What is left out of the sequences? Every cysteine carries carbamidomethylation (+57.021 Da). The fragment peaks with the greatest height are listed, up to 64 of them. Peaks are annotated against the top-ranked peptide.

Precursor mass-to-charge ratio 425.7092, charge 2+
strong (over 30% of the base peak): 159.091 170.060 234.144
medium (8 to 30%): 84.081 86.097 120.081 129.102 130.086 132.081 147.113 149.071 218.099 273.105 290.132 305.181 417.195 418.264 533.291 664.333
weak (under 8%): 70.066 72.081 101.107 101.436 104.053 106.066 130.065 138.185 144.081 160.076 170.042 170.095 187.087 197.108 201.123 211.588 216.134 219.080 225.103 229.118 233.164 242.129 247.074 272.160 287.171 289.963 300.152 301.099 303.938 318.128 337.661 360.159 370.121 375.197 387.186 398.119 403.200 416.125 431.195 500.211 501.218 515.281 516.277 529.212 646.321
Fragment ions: 84.081 (imm(K-NH3)) | 86.097 (imm(L/I)) | 101.107 (imm(K)) | 104.053 (imm(M)) | 129.102 (y_1-H2O) | 130.086 (y_1-NH3) | 147.113 (y_1) | 159.091 (imm(W)) | 201.123 (y_4-NH3(2+)) | 216.134 (y_2-H2O) | 219.080 (internal-MD-CO) | 229.118 (internal-DL) | 234.144 (y_2) | 247.074 (internal-MD) | 272.160 (internal-LAS) | 287.171 (y_3-H2O) | 290.132 (a_2) | 300.152 (internal-DLA) | 305.181 (y_3) | 318.128 (b_2) | 360.159 (internal-MDL) | 387.186 (internal-DLAS) | 417.195 (precursor-NH3(2+)) | 418.264 (y_4) | 431.195 (internal-MDLA) | 515.281 (y_5-H2O) | 533.291 (y_5) | 646.321 (y_6-H2O) | 664.333 (y_6)
Peptide call: WMDLASK
Estimated confidence: almost certain, 99%
Modifications: none
Calculated monoisotopic mass: 849.4055 Da
Matched intensity: 57%
Species: Mus musculus
Precursor neutral mass: 849.404 Da
Order taken from the database: none

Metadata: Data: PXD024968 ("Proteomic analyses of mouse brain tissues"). Sample: Mus musculus. Enzymatic digestion was performed using trypsin. Acquired on Q Exactive HF with HCD.